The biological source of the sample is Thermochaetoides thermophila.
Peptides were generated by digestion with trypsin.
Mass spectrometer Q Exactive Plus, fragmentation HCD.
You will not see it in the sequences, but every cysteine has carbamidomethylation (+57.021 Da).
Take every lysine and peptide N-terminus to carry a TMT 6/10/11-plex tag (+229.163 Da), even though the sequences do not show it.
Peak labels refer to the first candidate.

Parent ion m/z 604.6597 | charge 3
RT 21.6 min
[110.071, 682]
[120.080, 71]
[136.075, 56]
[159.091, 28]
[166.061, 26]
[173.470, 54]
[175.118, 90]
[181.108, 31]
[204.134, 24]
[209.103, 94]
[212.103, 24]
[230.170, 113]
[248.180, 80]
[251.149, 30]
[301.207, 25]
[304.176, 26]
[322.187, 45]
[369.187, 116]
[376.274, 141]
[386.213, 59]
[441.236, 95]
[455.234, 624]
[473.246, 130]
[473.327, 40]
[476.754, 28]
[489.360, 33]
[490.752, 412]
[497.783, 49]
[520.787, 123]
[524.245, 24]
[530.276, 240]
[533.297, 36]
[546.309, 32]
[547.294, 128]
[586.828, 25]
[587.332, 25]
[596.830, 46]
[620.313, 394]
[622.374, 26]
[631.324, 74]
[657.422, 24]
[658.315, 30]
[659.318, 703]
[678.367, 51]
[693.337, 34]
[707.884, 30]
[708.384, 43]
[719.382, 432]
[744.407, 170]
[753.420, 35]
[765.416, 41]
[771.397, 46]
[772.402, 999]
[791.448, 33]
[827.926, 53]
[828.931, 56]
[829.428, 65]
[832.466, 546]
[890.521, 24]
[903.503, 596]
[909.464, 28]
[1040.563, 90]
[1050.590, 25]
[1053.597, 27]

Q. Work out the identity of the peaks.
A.
* 175.118 = y1 +R
* 386.213 = y3 +PN
* 473.246 = y4 +S
* 620.313 = y5 +F
* 719.382 = y6 +V
* 832.466 = y7 +L
* 903.503 = y8 +A
* 1040.563 = y9 +H
* 520.787 = y9 2+
* 301.207 = b1 +A
* 530.276 = b3 +ND
* 659.318 = b4 +E
* 772.402 = b5 +I
* 909.464 = b6 +H
* 455.234 = b6 2+
* 490.752 = b7 2+ +A
* 547.294 = b8 2+ +L
* 596.830 = b9 2+ +V
* 369.187 = y3-NH3
* 631.324 = a4
* 744.407 = a5
* 181.108 = int HA-CO
* 209.103 = int HA
* 212.103 = int PN
* 251.149 = int IH
* 322.187 = int IHA
* 110.071 = imm H
* 120.080 = imm F
* 230.170 = cleaved tag

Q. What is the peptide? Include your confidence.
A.
1) ANDEIHALVFSPNR (99%)

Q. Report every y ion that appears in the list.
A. y1, y3, y4, y5, y6, y7, y8 and y9.